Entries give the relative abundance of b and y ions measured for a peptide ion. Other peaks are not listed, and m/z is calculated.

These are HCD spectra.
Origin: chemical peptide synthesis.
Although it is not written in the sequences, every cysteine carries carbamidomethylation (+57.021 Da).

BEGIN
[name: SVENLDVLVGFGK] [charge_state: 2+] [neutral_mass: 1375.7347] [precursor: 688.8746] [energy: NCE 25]
147.113/2 y1;
187.108/55 b2;
204.134/28 y2;
316.150/18 b3;
351.203/10 y3;
408.224/67 y4;
430.193/15 b4;
474.282/2 y9^2;
507.293/33 y5;
543.277/22 b5;
595.824/21 y11^2;
620.377/46 y6;
645.359/2 y12^2;
658.304/7 b6;
719.445/28 y7;
757.373/7 b7;
834.472/100 y8;
870.457/6 b8;
947.556/32 y9;
969.525/7 b9;
1026.547/3 b10;
1061.599/51 y10;
1173.615/15 b11;
1190.642/64 y11
END

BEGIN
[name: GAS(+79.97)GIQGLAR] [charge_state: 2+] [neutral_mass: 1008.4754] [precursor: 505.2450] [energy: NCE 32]
129.066/4 b2;
175.119/10 y1;
246.156/9 y2;
272.664/2 y5^2;
296.064/3 b3;
329.206/1 y6^2;
353.086/1 b4;
359.240/4 y3;
416.262/51 y4;
544.320/100 y5;
657.404/13 y6;
714.426/17 y7;
881.424/2 y8
END

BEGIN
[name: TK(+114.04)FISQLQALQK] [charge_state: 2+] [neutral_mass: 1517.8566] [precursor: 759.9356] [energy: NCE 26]
147.113/16 y1;
275.171/13 y2;
344.193/48 b2;
388.255/11 y3;
459.293/18 y4;
491.261/29 b3;
566.311/6 b9^2;
587.351/12 y5;
604.345/29 b4;
691.377/6 b5;
700.435/13 y6;
709.412/10 y11^2;
819.436/7 b6;
828.494/12 y7;
915.526/67 y8;
932.520/8 b7;
1028.610/42 y9;
1060.579/10 b8;
1131.616/7 b9;
1175.678/100 y10;
1244.700/15 b10
END

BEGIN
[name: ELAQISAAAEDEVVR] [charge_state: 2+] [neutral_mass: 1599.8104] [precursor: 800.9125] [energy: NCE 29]
175.119/7 y1;
243.134/25 b2;
274.187/4 y2;
314.171/11 b3;
373.256/4 y3;
442.230/34 b4;
502.298/10 y4;
555.314/11 b5;
617.325/8 y5;
642.346/2 b6;
644.331/1 y12^2;
713.383/2 b7;
746.368/12 y6;
784.420/2 b8;
817.405/29 y7;
888.442/35 y8;
959.479/27 y9;
1046.511/100 y10;
1159.595/34 y11;
1287.654/7 y12;
1358.691/5 y13
END

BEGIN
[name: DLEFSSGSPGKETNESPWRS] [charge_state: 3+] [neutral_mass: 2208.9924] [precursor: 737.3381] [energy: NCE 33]
229.118/100 b2;
262.151/7 y2;
273.145/5 y4^2;
358.161/61 b3;
438.204/1 y7^2;
448.230/3 y3;
505.229/6 b4;
545.283/42 y4;
592.261/3 b5;
617.297/9 y10^2;
632.315/37 y5;
645.807/8 y11^2;
694.334/96 y12^2;
736.315/2 b7;
737.850/23 y13^2;
761.358/12 y6;
766.360/17 y14^2;
809.876/32 y15^2;
853.392/53 y16^2;
875.401/15 y7;
926.927/35 y17^2;
976.448/24 y8;
991.448/14 y18^2;
1105.491/22 y9;
1233.586/2 y10;
1234.559/1 b12;
1290.607/6 y11;
1387.660/13 y12
END

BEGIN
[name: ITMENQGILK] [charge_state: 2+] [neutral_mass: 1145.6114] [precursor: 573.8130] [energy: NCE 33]
147.113/15 y1;
215.139/37 b2;
260.197/16 y2;
373.281/3 y3;
430.302/17 y4;
466.747/7 y8^2;
558.361/7 y5;
672.404/35 y6;
774.345/4 b7;
801.446/66 y7;
932.487/100 y8;
1033.535/70 y9
END

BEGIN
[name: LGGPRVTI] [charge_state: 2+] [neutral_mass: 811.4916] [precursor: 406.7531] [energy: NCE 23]
132.102/15 y1;
171.113/20 b2;
228.134/6 b3;
233.150/10 y2;
290.682/1 b6^2;
293.190/2 y5^2;
321.700/11 y6^2;
341.206/9 b7^2;
350.211/2 y7^2;
481.288/3 b5;
580.357/11 b6;
585.372/11 y5;
642.393/41 y6;
681.404/29 b7;
699.415/100 y7
END

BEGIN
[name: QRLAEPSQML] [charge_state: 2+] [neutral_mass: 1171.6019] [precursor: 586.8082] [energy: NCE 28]
132.102/36 y1;
263.142/32 y2;
391.711/9 b7^2;
455.741/23 b8^2;
469.288/11 b4;
521.261/40 b9^2;
575.286/19 y5;
598.331/89 b5;
782.416/25 b7;
910.474/100 b8
END

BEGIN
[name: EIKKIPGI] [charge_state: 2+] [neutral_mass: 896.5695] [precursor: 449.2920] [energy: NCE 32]
132.102/12 y1;
189.123/9 y2;
243.134/2 b2;
286.176/100 y3;
328.229/7 y6^2;
371.229/1 b3;
383.745/26 b7^2;
384.771/10 y7^2;
399.260/9 y4;
499.324/5 b4;
527.355/13 y5;
612.408/14 b5;
655.450/26 y6;
766.482/6 b7
END

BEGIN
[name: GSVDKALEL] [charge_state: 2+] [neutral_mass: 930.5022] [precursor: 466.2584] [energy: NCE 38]
132.102/100 y1;
145.061/28 b2;
244.129/47 b3;
261.145/6 y2;
359.156/14 b4;
374.229/2 y3;
445.266/1 y4;
487.251/11 b5;
558.288/53 b6;
573.361/10 y5;
671.372/17 b7;
688.388/19 y6;
787.456/3 y7;
800.415/3 b8
END

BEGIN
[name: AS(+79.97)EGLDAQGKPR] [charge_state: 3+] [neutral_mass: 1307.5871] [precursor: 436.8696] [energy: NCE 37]
175.119/23 y1;
229.148/2 y4^2;
272.172/64 y2;
293.177/5 y5^2;
328.696/15 y6^2;
386.209/20 y7^2;
400.267/11 y3;
442.751/8 y8^2;
457.288/100 y4;
471.262/14 y9^2;
585.347/43 y5;
656.384/56 y6;
771.411/81 y7;
884.495/7 y8;
941.516/10 y9
END

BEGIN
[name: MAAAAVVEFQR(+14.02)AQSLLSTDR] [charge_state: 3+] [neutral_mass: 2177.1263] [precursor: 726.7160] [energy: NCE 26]
203.085/14 b2;
274.122/24 b3;
345.159/12 b4;
416.196/13 b5;
515.265/20 b6;
580.823/5 y10^2;
614.333/5 b7;
644.852/6 y11^2;
718.386/23 y12^2;
782.908/45 y13^2;
832.442/100 y14^2;
881.976/85 y15^2;
917.495/67 y16^2;
953.013/49 y17^2;
988.532/55 y18^2;
1024.050/26 y19^2
END

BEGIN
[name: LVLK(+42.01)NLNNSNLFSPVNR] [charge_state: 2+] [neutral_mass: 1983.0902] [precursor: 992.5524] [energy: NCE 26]
175.119/10 y1;
213.160/26 b2;
289.162/15 y2;
326.244/8 b3;
485.283/100 y4;
496.349/16 b4;
572.315/95 y5;
610.392/13 b5;
719.383/40 y6;
723.476/12 b6;
829.934/8 y14^2;
832.468/16 y7;
886.476/9 y15^2;
946.510/17 y8;
951.562/3 b8;
1033.542/26 y9;
1147.585/28 y10;
1261.628/57 y11;
1265.721/10 b11;
1374.712/28 y12;
1412.790/3 b12;
1488.755/49 y13;
1658.861/4 y14
END